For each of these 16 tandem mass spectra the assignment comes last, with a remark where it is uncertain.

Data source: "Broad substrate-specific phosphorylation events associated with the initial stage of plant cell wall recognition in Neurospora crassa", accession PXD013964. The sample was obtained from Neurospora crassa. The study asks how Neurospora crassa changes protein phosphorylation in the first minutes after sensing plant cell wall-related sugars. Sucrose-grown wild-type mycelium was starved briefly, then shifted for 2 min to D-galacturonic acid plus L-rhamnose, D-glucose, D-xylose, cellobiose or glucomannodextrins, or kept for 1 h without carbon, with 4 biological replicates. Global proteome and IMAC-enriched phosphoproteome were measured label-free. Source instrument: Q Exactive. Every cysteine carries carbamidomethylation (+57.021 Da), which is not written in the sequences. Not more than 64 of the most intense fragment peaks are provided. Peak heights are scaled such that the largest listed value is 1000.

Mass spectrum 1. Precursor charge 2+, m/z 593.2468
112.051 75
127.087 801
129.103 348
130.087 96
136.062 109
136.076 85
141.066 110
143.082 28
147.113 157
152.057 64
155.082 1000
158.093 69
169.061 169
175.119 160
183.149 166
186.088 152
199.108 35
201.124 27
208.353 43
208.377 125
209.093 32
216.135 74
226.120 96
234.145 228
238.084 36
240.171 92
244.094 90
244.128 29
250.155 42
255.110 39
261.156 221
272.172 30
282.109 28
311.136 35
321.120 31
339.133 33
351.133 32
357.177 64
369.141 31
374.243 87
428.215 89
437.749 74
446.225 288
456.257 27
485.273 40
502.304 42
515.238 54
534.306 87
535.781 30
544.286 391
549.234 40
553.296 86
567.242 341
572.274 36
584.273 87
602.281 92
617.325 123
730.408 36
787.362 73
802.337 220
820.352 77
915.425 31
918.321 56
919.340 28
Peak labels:
ion	m/z
y1	147.113
y2	234.145
y4	446.225
y8	918.321
b2	155.082
y1-18	129.103
y1-17	130.087
y2-18	216.135
y4-18	428.215
y6-98	602.281
y8-98	820.352
b3-18	250.155
a2	127.087
a3	240.171
internal IS	201.124
y8 13C	919.340
Assignment: GPISMSS[+79.9663]PDSK (0.80); alternatively GPISMS[+79.9663]SPDSK (0.10); alternatively GPIS[+79.9663]MSSPDSK (0.05)
The fragments leave the site open.

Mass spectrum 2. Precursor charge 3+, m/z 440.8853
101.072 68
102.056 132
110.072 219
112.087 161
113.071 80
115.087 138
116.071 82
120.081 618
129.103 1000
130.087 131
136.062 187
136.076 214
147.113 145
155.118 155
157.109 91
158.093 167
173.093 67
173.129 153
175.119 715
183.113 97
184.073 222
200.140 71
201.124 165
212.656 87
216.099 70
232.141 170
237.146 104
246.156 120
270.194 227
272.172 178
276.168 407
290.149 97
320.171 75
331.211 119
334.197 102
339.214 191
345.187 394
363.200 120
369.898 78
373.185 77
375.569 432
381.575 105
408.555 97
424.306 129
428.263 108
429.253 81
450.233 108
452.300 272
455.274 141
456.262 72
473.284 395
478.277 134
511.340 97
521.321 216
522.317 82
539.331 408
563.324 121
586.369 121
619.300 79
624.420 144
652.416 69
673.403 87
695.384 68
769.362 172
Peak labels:
ion	m/z
y1	175.119
y2	276.168
b2	270.194
y1-18	157.109
y1-17	158.093
y3-98	345.187
y3-98^2	173.093
y4-98	473.284
y4-98^2	237.146
y5-98	586.369
y6-98	673.403
b3-98	339.214
b4-98	452.300
b5-98	539.331
b5-18	619.300
b6-98	652.416
imm R-17	112.087
Assignment: RLS[+79.9663]ISIKS[+79.9663]TR (0.95)

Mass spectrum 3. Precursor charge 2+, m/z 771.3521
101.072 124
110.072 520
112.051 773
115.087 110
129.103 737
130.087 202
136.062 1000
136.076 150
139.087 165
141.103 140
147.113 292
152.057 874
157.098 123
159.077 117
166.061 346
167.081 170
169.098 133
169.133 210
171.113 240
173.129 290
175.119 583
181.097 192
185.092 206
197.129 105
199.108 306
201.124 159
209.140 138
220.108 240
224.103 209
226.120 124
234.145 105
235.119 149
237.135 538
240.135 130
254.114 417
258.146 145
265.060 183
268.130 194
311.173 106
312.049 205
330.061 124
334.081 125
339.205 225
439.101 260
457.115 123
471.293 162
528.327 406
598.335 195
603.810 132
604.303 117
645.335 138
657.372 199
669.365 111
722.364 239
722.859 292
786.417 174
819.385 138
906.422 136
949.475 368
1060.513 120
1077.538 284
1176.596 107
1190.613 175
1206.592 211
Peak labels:
ion	m/z
y1	175.119
y5	528.327
y6	657.372
y7	786.417
y8	949.475
y9	1077.538
y10	1190.613
b2	265.060
y9-17	1060.513
b2-98	167.081
b3-98	254.114
b3-18	334.081
p-98^2	722.364
internal PAG	226.120
imm Q	101.072
imm Y	136.076
p-98^2 13C	722.859
Assignment: S[+79.9663]PSIQYEEPAGKR (0.80); alternatively SPS[+79.9663]IQYEEPAGKR (0.15)
The fragments leave the site open.

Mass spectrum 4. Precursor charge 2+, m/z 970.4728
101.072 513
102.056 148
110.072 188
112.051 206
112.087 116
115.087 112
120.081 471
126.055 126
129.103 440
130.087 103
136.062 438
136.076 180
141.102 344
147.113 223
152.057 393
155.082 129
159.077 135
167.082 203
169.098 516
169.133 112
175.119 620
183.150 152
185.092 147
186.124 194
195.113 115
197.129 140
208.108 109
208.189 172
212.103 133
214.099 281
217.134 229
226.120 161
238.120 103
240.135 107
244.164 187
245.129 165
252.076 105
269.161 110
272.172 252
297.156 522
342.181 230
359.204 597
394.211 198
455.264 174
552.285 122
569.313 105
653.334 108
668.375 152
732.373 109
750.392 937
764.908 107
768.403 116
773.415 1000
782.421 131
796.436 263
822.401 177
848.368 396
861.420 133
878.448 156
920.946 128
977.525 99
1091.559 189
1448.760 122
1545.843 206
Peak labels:
ion	m/z
y1	175.119
y3	359.204
y7	848.368
y14^2	822.401
b2	169.098
b3	297.156
b4	394.211
y3-17	342.181
y6-98	653.334
y7-98	750.392
y8-98	878.448
y9-98	977.525
y10-98	1091.559
y13-98	1448.760
y14-98^2	773.415
a2	141.102
a3	269.161
internal PS-18	167.082
internal PS	185.092
internal PP	195.113
internal PF-28	217.134
internal QP	226.120
internal PF	245.129
internal PPFL	455.264
internal PPFLN	569.313
internal PPFLNV	668.375
imm Q	101.072
imm R-17	112.087
imm F	120.081
Assignment: PAQPPFLNVQPPQS[+79.9663]PSR (0.99)

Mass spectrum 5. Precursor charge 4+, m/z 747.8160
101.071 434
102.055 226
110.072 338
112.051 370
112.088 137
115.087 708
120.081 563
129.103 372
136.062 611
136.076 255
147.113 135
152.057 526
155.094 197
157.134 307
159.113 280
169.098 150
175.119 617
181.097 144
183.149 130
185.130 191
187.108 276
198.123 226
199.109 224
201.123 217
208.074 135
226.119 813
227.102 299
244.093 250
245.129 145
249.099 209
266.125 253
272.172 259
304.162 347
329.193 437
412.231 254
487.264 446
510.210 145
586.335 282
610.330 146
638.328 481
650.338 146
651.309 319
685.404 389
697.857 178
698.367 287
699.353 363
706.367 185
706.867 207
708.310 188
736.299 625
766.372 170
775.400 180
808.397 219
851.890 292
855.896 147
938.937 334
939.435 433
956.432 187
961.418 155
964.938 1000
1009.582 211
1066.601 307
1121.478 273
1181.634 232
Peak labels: nothing assigned
Assignment: no confident match

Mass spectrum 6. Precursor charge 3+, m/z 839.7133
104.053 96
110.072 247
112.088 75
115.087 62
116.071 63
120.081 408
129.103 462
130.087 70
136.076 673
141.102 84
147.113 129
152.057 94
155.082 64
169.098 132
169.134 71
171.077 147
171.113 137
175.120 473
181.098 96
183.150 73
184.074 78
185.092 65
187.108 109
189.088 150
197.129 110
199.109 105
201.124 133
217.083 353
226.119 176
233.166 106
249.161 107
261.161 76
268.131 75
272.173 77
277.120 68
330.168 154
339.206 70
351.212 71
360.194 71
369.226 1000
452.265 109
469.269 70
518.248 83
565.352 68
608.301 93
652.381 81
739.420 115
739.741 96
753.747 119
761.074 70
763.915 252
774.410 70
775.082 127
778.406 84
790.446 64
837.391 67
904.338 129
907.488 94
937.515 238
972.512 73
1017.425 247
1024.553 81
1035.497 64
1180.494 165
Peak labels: nothing assigned
Assignment: not identified

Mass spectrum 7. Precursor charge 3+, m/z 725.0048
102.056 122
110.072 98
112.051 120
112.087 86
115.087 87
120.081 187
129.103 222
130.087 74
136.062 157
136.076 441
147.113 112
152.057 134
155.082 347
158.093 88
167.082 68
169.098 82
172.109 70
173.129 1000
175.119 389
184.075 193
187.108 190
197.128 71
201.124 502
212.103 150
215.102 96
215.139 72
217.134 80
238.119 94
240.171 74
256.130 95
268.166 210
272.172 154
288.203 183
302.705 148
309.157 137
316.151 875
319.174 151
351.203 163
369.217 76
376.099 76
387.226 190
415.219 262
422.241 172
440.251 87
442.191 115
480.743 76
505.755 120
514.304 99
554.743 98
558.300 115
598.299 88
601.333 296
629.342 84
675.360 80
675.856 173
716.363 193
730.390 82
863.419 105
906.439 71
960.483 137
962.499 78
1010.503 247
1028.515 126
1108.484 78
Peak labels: nothing assigned
Assignment: no confident match

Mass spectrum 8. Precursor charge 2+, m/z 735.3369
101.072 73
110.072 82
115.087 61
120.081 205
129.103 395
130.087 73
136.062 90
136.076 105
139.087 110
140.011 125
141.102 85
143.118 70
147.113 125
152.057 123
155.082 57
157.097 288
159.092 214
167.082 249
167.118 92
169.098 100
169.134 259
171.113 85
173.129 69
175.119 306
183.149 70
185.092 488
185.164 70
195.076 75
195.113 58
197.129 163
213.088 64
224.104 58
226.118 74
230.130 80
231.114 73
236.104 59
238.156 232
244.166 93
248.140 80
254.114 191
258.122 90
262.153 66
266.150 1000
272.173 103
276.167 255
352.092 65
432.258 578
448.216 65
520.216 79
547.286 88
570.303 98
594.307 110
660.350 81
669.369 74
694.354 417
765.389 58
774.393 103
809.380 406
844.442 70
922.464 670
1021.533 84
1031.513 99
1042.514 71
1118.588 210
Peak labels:
ion	m/z
y1	175.119
y2	262.153
y4	432.258
y5	547.286
y6	694.354
y7	809.380
y8	922.464
y9	1021.533
y10	1118.588
b2	185.092
b3	352.092
y11-98^2	594.307
b2-18	167.082
b3-98	254.114
a2	157.097
internal GL-28	143.118
internal PV-28	169.134
internal GL	171.113
internal PV	197.129
imm F	120.081
Assignment: SPS[+79.9663]PVIDFDGLSR (0.95)

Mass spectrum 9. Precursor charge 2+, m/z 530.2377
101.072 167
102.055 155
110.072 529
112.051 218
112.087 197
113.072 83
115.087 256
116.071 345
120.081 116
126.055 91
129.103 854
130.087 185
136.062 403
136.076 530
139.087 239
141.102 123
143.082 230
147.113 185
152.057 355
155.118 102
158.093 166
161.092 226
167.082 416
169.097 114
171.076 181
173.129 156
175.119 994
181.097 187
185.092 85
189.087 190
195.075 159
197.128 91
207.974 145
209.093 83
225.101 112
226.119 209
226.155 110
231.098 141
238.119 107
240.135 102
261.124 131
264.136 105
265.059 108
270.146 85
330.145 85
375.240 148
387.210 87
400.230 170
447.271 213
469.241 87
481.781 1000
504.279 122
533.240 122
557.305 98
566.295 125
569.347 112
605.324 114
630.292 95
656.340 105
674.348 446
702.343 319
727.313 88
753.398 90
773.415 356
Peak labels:
ion	m/z
y1	175.119
y3	375.240
y4	504.279
y5	605.324
b2	189.087
y1-17	158.093
y6-98	674.348
y7-98	773.415
y7-98^2	387.210
b2-18	171.076
b3-18	270.146
a2	161.092
imm E	102.055
imm R-17	112.087
Assignment: STVS[+79.9663]TESLR (0.98)

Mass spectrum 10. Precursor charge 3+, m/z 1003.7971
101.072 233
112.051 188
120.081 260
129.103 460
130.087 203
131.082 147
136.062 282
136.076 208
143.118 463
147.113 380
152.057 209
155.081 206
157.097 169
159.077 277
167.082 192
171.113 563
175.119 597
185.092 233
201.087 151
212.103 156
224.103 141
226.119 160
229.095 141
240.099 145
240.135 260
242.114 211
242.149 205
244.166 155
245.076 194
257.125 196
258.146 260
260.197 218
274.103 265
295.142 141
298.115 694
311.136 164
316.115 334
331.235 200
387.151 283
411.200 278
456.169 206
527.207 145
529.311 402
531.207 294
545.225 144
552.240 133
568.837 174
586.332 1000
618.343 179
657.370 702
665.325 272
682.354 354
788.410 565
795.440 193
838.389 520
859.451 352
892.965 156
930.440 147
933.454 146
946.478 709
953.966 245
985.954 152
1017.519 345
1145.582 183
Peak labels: nothing assigned
Assignment: unassigned

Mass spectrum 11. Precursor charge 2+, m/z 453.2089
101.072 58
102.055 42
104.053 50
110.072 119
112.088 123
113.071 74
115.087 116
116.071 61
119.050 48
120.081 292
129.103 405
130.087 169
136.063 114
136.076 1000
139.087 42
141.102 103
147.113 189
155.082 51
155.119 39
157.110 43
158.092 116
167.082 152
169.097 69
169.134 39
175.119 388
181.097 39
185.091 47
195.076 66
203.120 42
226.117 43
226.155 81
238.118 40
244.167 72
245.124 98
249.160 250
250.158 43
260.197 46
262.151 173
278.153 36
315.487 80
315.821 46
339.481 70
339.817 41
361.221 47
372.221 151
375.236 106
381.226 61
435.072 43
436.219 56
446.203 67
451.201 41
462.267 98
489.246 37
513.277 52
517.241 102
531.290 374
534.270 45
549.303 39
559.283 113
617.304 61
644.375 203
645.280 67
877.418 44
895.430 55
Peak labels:
ion	m/z
y1	175.119
y2	262.151
y3	361.221
y4	462.267
y1-18	157.110
y1-17	158.092
y2-17	245.124
y5-98	531.290
y6-98	644.375
a2	249.160
imm R-17	112.088
imm Y	136.076
Assignment: YLS[+79.9663]TVSR (0.98)

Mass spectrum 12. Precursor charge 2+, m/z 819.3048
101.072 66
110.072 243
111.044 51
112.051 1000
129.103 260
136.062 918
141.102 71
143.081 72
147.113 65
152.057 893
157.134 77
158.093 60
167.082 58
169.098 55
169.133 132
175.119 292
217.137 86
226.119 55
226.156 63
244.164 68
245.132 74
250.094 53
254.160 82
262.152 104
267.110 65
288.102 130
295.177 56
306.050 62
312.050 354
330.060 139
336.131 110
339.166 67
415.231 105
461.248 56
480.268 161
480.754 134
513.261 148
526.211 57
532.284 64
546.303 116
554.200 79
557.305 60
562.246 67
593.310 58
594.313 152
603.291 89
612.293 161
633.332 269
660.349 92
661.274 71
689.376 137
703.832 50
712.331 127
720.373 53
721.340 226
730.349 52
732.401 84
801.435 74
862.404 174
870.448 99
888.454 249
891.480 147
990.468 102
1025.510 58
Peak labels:
ion	m/z
y1	175.119
y2	262.152
y6	546.303
y7	633.332
y8	732.401
y11^2	562.246
y1-17	158.093
y4-17	415.231
y10-98	888.454
y11-98	1025.510
y11-98^2	513.261
b3-98	288.102
b5-98	554.200
imm H	110.072
Assignment: SMS[+79.9663]EHSS[+79.9663]VSGGGLSR (0.35); alternatively SMS[+79.9663]EHS[+79.9663]SVSGGGLSR (0.30); alternatively S[+79.9663]MSEHSS[+79.9663]VSGGGLSR (0.20); alternatively S[+79.9663]MSEHS[+79.9663]SVSGGGLSR (0.10)
The fragments leave the site open.

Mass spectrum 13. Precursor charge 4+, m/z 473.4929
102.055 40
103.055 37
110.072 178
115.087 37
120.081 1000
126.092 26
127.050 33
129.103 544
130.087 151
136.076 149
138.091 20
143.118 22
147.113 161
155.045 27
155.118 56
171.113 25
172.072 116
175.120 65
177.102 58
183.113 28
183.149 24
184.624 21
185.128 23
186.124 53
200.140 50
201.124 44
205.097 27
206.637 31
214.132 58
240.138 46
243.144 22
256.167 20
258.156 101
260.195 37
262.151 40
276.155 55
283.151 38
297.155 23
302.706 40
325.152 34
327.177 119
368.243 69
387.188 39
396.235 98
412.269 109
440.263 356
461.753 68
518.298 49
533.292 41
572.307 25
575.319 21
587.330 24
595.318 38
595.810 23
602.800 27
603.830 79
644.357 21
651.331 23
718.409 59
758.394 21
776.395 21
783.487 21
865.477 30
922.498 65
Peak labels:
ion	m/z
y1	147.113
y2	276.155
y4	533.292
y6	718.409
y7	865.477
y8	922.498
y8^2	461.753
y9^2	518.298
y10^2	575.319
y11^2	603.830
b2	258.156
y1-18	129.103
y1-17	130.087
y3-18	387.188
y11-17^2	595.318
b3-98	327.177
b4-98	440.263
b5-98	587.330
b6-98	644.357
b7-98	758.394
internal LG-28	143.118
internal LG	171.113
internal GN	172.072
internal FG-28	177.102
internal GK	186.124
internal FG	205.097
imm E	102.055
imm F	120.081
y11-17^2 13C	595.810
Assignment: RTS[+79.9663]IFGNLGFGKKEEK (0.80); alternatively RT[+79.9663]SIFGNLGFGKKEEK (0.20)
The fragments leave the site open.

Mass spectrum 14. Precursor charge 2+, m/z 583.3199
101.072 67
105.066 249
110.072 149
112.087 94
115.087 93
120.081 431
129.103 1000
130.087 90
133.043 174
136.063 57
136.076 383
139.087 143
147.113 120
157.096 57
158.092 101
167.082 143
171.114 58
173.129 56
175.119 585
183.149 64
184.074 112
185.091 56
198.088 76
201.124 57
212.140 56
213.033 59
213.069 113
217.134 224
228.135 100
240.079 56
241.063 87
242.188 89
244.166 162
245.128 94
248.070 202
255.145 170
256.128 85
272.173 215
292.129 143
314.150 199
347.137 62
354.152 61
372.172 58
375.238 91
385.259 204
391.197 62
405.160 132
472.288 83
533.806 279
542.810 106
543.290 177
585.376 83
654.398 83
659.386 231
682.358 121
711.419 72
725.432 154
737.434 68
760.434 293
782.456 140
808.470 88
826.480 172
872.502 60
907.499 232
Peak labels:
ion	m/z
y1	175.119
y2	272.173
y3	385.259
y4	472.288
y5	585.376
b2	242.188
b7^2	391.197
y1-17	158.092
y2-17	255.145
y6-98	654.398
y8-98	826.480
imm R-17	112.087
Assignment: LKATS[+79.9663]ISIPR (0.75); alternatively LKAT[+79.9663]SISIPR (0.20)
The fragments leave the site open.

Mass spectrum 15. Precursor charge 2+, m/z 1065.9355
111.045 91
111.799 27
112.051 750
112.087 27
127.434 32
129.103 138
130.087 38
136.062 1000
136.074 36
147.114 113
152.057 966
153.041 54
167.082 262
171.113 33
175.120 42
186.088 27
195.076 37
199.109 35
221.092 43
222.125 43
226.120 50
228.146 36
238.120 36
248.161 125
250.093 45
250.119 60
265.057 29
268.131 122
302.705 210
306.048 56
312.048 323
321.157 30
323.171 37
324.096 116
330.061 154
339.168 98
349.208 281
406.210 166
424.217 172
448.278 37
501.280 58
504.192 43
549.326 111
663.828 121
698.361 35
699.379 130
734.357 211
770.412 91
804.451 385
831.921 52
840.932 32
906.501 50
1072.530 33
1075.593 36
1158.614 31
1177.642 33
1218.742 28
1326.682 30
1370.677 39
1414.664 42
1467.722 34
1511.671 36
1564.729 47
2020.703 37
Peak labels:
ion	m/z
y1	147.114
y2	248.161
y3	349.208
y4	448.278
y5	549.326
y8	804.451
b3	324.096
y1-17	130.087
b3-98	226.120
b4-98	323.171
b5-98	424.217
b5-18	504.192
a2	129.103
Assignment: GVS[+79.9663]PTPS[+79.9663]ATSTT[+79.9663]PSATVTTK (0.40); alternatively GVS[+79.9663]PTPS[+79.9663]ATS[+79.9663]TTPSATVTTK (0.15); alternatively GVS[+79.9663]PTPS[+79.9663]ATST[+79.9663]TPSATVTTK (0.10); alternatively GVS[+79.9663]PTPSATS[+79.9663]TT[+79.9663]PSATVTTK (0.10)
The fragments leave the site open.

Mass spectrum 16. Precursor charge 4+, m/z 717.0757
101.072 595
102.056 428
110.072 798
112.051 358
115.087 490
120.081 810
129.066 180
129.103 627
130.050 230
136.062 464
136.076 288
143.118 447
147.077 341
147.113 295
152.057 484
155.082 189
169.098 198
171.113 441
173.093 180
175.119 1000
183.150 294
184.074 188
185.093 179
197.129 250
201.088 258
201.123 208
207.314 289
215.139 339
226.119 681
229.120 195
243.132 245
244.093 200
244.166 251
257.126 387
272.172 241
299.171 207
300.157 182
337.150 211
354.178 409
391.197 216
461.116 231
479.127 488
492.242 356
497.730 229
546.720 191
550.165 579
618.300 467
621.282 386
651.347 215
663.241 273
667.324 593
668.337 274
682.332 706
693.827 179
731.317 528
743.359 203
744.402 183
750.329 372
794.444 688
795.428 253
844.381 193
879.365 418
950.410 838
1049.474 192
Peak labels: nothing assigned
Assignment: not identified